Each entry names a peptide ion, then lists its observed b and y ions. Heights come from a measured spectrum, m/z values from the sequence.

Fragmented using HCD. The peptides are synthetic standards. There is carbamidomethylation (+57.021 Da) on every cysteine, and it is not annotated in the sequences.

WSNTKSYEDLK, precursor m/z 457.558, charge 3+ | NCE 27
147.113	26	y1+
260.197	100	y2+
274.119	5	b2+
334.169	2	y5++
375.224	8	y3+
377.685	2	y6++
441.732	3	y7++
489.209	2	b4+
492.256	7	y8++
504.266	13	y4+
549.277	14	y9++
556.238	4	b9++
592.793	88	y10++
612.780	7	b10++
667.330	13	y5+
754.362	39	y6+
882.457	6	y7+
983.504	3	y8+

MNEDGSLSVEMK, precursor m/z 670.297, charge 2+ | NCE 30
147.113	100	y1+
246.091	85	b2+
278.153	38	y2+
375.133	31	b3+
407.196	31	y3+
490.160	15	b4+
506.264	23	y4+
593.296	69	y5+
706.380	38	y6+
793.412	23	y7+
850.434	85	y8+
965.461	100	y9+
1094.503	100	y10+
1208.546	31	y11+

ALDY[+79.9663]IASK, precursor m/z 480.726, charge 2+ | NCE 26
147.113	9	y1+
185.128	18	b2+
234.145	13	y2+
300.155	3	b3+
305.182	6	y3+
418.266	4	y4+
445.207	21	y7++
543.185	5	b4+
661.296	12	y5+
776.323	100	y6+
889.407	6	y7+